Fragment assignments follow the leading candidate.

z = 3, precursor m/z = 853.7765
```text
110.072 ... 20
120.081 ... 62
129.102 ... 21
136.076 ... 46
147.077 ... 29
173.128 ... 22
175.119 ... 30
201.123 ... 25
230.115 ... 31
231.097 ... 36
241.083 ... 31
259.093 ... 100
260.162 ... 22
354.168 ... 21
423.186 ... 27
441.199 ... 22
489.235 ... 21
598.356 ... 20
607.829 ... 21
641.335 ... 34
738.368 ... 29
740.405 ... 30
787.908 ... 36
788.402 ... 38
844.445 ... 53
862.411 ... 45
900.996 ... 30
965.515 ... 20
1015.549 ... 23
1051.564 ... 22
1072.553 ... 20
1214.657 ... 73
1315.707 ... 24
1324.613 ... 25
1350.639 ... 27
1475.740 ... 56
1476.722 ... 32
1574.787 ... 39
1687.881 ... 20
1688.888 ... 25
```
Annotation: 175.12 y1 +R, 1214.66 y9, 607.83 y9²⁺, 1315.71 y10 +T, 1475.74 y11 +C(+57.02), 738.37 y11²⁺, 1574.79 y12 +V, 787.91 y12²⁺, 1687.88 y13 +I, 844.45 y13²⁺, 901.00 y14²⁺ +I, 1015.55 y16²⁺ +TQ, 259.09 b2 +EE, 241.08 b2-H2O, 354.17 b3-H2O, 441.20 b4-H2O, 231.10 a2, 173.13 int IS-CO, 201.12 int IS, 230.12 int TQ, 788.40 y12²⁺ isotope, 1688.89 y13 isotope
Candidates:
1) EEISATQIIVC(+57.02)TPEK(+57.02)WDIITR - 30%

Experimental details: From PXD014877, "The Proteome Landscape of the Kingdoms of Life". The sample: organism: Gallus gallus; fraction: high-pH fraction 7. Digested with trypsin. The mass spectrometer used was Q Exactive, with HCD as the fragmentation method.